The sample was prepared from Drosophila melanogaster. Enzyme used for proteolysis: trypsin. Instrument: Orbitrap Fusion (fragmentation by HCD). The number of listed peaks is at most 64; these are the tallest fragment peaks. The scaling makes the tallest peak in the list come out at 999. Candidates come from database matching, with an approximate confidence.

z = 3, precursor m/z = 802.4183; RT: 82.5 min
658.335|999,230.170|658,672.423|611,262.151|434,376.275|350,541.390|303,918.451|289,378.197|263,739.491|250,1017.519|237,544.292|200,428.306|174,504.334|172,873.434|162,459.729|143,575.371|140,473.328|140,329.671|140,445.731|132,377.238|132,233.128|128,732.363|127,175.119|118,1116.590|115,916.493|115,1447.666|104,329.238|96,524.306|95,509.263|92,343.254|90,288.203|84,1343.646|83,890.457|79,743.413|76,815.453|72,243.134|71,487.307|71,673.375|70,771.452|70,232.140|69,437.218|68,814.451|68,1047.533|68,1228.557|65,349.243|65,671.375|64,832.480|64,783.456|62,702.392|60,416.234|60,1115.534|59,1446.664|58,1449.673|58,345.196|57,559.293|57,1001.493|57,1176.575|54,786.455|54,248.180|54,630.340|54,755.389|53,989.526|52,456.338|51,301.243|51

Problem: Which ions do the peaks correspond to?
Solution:
  376.275 y1
  504.334 y2
  575.371 y3
  672.423 y4
  916.493 y6
  1047.533 y7
  1176.575 y8
  345.196 b1
  416.234 b2
  544.292 b3
  658.335 b4
  755.389 b5
  918.451 b6
  1017.519 b7
  1116.590 b8
  487.307 y2-NH3
  783.456 y5-H2O
  630.340 a4
  890.457 a6
  989.526 a7
  230.170 tag ion

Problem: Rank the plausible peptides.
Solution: (+229.16)-DAQNPYVVIEMDEPAQK(+229.16)
Probability correct: 99%
Likely interfering peptide: (+229.16)-FFFSDQNIDSR [z=2] - y1 175.119, y2 262.151, b2 524.306, b3 671.375, y6 732.363, b5 873.434, b6 1001.493, b7 1115.534, y10 1228.557, b9 1343.646